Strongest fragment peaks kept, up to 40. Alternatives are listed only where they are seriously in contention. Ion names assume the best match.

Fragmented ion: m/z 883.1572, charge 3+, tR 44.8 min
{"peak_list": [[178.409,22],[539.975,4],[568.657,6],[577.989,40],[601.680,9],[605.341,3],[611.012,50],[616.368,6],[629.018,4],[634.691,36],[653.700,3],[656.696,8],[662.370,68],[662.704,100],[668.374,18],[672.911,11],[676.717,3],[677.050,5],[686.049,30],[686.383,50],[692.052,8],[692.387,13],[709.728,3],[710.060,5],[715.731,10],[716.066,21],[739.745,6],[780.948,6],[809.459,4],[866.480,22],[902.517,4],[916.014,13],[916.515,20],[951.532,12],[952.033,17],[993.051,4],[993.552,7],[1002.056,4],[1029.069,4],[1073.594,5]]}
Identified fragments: 916.515 [y11] | 616.368 [b5 2+] | 672.911 [b6 2+] | 780.948 [b8 2+] | 809.459 [b9 2+] | 866.480 [b10 2+] | 916.014 [b11 2+] | 951.532 [b12 2+] | 1002.056 [b13 2+] | 993.051 [b13-H2O 2+] | 993.552 [b13-NH3 2+] | 1029.069 [b14-NH3 2+] | 952.033 [b12 2+ 13C]
Candidate: (+304.21)-K(+304.21)VEHEISEGNVATAAAAALAS
How sure: good, 90%
Modified residues: a TMTpro tag on the N-terminus and a TMTpro tag on K1
Calculated mass: 2646.4474 Da
Matched intensity: 19%
Backbone bonds with an ion: 8 of 20
Protein: SWI/SNF complex subunit SMARCC1 (SMARCC1, Q92922)
Species: Homo sapiens
Specificity: one end was not made by the enzyme
Order taken from the database: K1-E5, S7-E8, A14-S21

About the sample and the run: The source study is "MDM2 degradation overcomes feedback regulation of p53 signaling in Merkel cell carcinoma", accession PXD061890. Taxon: Homo sapiens. The digest was prepared with trypsin. Fragmentation: HCD; instrument: Orbitrap Fusion Lumos.